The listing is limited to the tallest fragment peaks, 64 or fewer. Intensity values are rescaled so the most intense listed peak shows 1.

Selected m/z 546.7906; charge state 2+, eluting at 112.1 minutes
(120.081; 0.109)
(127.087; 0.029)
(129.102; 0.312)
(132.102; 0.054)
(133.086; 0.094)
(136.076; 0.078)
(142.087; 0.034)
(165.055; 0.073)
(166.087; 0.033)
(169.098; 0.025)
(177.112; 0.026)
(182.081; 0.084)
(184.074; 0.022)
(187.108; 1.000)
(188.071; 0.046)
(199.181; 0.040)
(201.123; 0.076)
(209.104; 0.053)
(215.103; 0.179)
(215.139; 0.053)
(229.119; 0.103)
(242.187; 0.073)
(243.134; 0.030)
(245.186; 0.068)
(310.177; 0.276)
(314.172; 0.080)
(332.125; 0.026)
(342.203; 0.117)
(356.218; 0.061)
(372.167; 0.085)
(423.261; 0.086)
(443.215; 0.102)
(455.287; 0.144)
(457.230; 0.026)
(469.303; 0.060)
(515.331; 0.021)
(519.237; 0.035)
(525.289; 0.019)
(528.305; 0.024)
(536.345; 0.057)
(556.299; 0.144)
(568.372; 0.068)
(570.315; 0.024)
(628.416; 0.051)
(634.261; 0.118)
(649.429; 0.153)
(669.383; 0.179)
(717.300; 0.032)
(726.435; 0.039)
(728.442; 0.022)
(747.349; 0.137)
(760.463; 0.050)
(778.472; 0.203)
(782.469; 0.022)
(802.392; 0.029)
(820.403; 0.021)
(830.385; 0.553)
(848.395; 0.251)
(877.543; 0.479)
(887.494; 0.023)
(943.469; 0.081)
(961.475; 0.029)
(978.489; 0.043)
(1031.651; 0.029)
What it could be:
1) AHYFDLTII	very strong
Modified residues: none | Formula: C53H77N11O14 | Explained intensity: 25% | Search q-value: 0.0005 | Protein: Peripheral plasma membrane protein CASK (CASK, O14936) | Protein positions: 887-895 | Protein's organism: Homo sapiens | Stretches of unproven order: A1-H2
Assignments: 830.385 b7-H2O | 848.395 b7 | 747.349 b6 | 634.261 b5 | 120.081 imm F | 372.167 b3 | 943.469 b8-H2O | 136.076 imm Y | 245.186 y2 | 132.102 y1 | 209.104 b2 | 519.237 b4 | 961.475 b8 | 820.403 a7
Looks chimeric with: DVVELLIKY (2+), giving 182.081 y1 | 215.103 b2 | 310.177 y2 | 314.172 b3 | 423.261 y3 | 443.215 b4 | 536.345 y4 | 556.299 b5 | 649.429 y5 | 669.383 b6 | 778.472 y6 | 782.469 b7 | 877.543 y7

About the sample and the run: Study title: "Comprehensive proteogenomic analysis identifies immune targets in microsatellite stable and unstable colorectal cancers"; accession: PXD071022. The sample was sourced from Homo sapiens. The sample: material: primary tumor tissue (colon); clinical group: colorectal adenocarcinoma; extract: HLA class I peptides (W6/32 immunoprecipitation). No enzymatic digestion preceded the measurement of these peptides. Instrument: Orbitrap Ascend.